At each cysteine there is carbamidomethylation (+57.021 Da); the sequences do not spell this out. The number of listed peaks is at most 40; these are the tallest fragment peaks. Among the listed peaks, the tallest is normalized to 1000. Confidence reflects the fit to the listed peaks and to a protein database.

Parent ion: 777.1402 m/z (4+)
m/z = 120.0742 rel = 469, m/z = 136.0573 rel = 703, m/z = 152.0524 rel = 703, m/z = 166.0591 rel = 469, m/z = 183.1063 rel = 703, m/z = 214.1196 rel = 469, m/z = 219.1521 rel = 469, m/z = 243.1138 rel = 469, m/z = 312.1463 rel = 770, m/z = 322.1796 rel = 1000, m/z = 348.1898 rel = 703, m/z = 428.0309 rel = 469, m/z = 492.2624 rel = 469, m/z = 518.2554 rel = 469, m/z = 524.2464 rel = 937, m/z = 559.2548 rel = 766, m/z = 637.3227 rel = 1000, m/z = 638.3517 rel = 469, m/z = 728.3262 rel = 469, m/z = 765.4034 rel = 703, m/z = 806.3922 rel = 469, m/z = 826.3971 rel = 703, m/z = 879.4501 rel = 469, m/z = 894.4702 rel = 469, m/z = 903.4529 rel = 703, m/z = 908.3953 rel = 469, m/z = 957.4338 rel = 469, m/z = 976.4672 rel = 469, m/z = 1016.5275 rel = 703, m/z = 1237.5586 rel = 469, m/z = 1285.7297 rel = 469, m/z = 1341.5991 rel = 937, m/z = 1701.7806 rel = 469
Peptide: FVTLEDTPLIGVTQSYSCSLEQISDFR
Posterior probability: 0.90
Formula: C137H213N33O47S
Explained intensity: 38%
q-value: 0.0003
From protein: Right origin-binding protein (rob, P0ACI1)
Residues: 130-156
Taxon: Escherichia coli
Order not shown by the fragments: F1-T3, L4-T7, I10-Y16, S17-E21, S24-R27
Peaks accounted for: 524.2464: y4+ | 637.3227: y5+ | 765.4034: y6+ | 1341.5991: y11+ | 348.1898: b3+ | 806.3922: b7+ | 903.4529: b8+ | 1016.5275: b9+ | 1237.5586: y10-NH3+ | 1701.7806: y14-H2O+ | 219.1521: a2+

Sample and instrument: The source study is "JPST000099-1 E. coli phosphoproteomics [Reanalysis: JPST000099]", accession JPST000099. The analysed material came from Escherichia coli. Sample conditions: extract: phosphopeptide enrichment. The peptides come from proteins digested with trypsin. Data acquired on TripleTOF 5600.